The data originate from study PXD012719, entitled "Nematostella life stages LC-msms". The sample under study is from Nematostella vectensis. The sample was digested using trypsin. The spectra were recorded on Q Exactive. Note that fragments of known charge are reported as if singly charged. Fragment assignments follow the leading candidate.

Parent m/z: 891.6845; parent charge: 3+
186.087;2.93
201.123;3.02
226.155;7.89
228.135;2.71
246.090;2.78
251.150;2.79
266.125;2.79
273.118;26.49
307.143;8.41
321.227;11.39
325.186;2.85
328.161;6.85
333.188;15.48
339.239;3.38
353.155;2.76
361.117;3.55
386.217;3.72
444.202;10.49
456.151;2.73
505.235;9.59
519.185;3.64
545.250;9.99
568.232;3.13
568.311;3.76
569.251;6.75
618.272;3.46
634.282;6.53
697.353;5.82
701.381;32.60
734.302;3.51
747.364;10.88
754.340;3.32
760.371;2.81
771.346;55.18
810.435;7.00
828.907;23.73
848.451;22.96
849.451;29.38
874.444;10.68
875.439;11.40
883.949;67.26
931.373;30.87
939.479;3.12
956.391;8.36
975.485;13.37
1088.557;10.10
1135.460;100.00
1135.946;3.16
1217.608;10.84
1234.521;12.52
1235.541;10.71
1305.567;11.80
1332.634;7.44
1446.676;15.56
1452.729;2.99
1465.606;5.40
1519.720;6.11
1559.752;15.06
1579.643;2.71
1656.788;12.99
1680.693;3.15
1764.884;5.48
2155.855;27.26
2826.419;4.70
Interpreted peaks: internal AVG (228.135); b3 (273.118); y2 (307.143); internal NMD (361.117); y3 (444.202); b5 (519.185); y4 (545.250); y9^2 (568.232); y6 (771.346); y7 (931.373); y16^2 (956.391); y9 (1135.460); y10 (1234.521); y11 (1305.567); y12 (1465.606); y13 (1579.643); y14 (1680.693)
What it could be: {"SANMDGWC[Carbamidomethyl]ATNC[Carbamidomethyl]AVGFC[Carbamidomethyl]PETHC[Carbamidomethyl]K": "almost certain"}
PTMs: carbamidomethylation on C8, carbamidomethylation on C12, carbamidomethylation on C17 and carbamidomethylation on C22 | Theoretical neutral mass: 2672.0335 Da | Mass error: -0.7 ppm | Bonds covered: 14 of 22 | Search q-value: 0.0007 | Protein: GH18 domain-containing protein (NEMVEDRAFT_v1g177213, A7RFM3) | Position in protein: 450-472 | Protein's organism: Nematostella vectensis | Neutral mass: 2672.032 Da | Residues whose order the peaks leave open: S1-N3, M4-D5, G6-W7, C8-A9, G15-F16, P18-E19, C22-K23